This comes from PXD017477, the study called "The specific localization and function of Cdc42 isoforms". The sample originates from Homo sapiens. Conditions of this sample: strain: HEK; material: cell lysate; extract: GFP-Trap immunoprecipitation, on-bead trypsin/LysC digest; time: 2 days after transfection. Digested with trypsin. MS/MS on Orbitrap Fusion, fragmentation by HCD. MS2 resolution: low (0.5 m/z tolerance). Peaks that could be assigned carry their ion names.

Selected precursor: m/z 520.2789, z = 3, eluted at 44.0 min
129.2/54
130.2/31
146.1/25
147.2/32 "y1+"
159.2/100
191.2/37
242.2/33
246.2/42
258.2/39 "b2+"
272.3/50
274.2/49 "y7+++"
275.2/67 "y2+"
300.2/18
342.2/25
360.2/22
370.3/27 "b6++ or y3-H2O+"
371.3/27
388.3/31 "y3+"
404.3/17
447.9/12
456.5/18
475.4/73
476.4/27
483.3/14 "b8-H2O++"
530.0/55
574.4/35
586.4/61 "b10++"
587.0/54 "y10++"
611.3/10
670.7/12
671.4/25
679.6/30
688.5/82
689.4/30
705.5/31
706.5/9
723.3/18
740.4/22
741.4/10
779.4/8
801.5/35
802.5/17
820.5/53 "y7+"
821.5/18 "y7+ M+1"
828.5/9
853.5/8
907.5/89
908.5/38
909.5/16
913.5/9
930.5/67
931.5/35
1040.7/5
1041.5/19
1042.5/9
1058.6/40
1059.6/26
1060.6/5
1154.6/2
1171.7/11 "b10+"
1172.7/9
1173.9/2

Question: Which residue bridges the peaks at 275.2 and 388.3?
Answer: Gap 113.1: leucine or isoleucine (L/I), residue mass 113.1.

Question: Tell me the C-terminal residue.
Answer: Lysine, written K.

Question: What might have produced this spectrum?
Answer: EKEHTNLMSTLKK (0.90)